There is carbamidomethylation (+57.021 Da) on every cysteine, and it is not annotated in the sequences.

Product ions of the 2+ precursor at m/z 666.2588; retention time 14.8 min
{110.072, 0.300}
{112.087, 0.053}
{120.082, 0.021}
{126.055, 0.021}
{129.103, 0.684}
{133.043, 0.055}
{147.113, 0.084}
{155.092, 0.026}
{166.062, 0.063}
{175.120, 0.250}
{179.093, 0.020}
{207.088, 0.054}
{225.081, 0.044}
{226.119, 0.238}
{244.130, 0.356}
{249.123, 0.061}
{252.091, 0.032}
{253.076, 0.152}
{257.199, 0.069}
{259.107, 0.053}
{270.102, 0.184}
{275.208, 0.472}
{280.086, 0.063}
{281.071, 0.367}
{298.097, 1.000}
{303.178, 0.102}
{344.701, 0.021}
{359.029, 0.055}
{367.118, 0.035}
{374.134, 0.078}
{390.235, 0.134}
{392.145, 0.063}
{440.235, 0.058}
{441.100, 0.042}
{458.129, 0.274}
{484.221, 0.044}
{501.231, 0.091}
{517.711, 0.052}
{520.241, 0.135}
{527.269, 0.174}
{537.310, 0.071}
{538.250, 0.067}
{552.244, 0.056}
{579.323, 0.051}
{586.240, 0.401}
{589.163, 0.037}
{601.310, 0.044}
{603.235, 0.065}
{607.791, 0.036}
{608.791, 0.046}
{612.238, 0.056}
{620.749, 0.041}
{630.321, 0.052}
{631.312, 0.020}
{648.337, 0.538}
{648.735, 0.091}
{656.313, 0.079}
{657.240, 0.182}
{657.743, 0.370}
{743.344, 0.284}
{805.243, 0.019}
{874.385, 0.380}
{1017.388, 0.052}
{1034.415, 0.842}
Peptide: CHCMSESHQR
Confidence: 99%
Chemical formula: C49H78N20O18S3
Error: +4.9 ppm
Matched intensity: 51%
Species: Homo sapiens
Observed mass: 1330.503 Da
Fragment ions: H immonium at 110.072 | R-NH3 immonium at 112.087 | a1 at 133.043 | y1 at 175.120 | a2 at 270.102 | b2-H2O at 280.086 | b2 at 298.097 | y2 at 303.178 | y3 at 440.235 | b3 at 458.129 | y8++ at 517.711 | y4 at 527.269 | y9++ at 586.240 | b4 at 589.163 | y5 at 656.313 | precursor-NH3++ at 657.743 | y6 at 743.344 | b6 at 805.243 | y7 at 874.385 | y8-NH3 at 1017.388 | y8 at 1034.415

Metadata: The sample material stems from Homo sapiens. Sample conditions: material: cell line; strain: TOV112D. Cleavage enzyme: trypsin. Ions fragmented via HCD.